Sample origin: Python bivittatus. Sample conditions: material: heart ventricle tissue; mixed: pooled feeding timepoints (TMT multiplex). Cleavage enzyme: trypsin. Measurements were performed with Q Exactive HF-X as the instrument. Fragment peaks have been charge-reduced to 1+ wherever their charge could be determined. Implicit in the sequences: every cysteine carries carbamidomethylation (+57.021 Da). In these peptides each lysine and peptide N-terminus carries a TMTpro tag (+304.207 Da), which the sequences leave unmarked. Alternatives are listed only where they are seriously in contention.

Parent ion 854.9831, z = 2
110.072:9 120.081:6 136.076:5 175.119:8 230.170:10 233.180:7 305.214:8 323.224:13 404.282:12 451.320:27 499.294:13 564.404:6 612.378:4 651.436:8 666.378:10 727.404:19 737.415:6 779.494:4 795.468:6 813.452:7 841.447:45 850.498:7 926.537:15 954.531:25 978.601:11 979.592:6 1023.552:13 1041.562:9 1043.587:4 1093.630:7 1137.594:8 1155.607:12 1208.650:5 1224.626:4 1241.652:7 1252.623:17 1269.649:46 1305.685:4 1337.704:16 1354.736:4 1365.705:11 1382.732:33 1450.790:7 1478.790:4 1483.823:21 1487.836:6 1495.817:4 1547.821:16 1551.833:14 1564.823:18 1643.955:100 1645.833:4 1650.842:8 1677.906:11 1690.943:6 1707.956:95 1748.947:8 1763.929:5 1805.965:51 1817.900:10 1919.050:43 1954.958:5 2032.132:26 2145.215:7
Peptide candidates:
1. VFDAIM(ox)NFK (confidence 90%)
Modified residues: oxidation on M6; Order not shown by the fragments: F2-D3, M6-F8
Fragment assignments:
120.081  imm F
305.214  cleaved tag
404.282  b1
451.320  y1
666.378  b3
737.415  b4
795.468  y4-CH4SO
850.498  b5
979.592  y6-CH4SO
1043.587  y6
1305.685  y8